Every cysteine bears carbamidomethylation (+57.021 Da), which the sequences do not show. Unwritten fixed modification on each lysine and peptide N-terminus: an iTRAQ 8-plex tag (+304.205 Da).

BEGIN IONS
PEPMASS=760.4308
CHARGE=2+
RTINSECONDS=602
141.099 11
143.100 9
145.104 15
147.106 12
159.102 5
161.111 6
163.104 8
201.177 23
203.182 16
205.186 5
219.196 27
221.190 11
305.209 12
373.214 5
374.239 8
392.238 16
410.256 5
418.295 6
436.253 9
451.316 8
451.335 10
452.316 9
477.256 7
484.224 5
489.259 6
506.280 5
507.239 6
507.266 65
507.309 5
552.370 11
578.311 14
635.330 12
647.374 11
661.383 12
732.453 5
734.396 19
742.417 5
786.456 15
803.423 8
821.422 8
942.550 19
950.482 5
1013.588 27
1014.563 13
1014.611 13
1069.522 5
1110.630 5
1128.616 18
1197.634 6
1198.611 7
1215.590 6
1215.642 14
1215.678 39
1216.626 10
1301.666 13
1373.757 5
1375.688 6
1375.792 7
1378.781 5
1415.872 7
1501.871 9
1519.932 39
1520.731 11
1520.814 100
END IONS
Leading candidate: SN(+0.98)AGVSFTK (confidence 99%)
Modified residues: deamidation on N2
Chemical formula: C53[13C]14H110N16[15N]2O21
Error: -2.2 ppm
Intensity explained: 33%
Bond coverage: 8 of 8
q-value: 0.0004
Stretches of unproven order: none
Matched peaks:
- y1+ +K, 451.316
- y2+ +T, 552.370
- y4+ +SF, 786.456
- y6+ +GV, 942.550
- y7+ +A, 1013.588
- y7++, 507.309
- y8+ +N(+0.98), 1128.616
- b1+ +S, 392.238
- b2+ +N(+0.98), 507.266
- b3+ +A, 578.311
- b4+ +G, 635.330
- b5+ +V, 734.396
- b6+ +S, 821.422
- y8-H2O+, 1110.630
- b2-H2O+, 489.259
- b6-H2O+, 803.423
- b7-H2O+, 950.482
- cleaved tag, 305.209

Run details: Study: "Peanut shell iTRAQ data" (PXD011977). The sample comes from Arachis hypogaea. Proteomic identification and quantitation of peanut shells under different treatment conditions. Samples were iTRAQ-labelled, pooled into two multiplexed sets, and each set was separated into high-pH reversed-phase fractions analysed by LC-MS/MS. The sample: run type: fraction series; material: shell; extract: high-pH reversed-phase peptide fraction; itraq channels: mixed treatment conditions. Proteolysis: trypsin. Measured on TripleTOF 5600.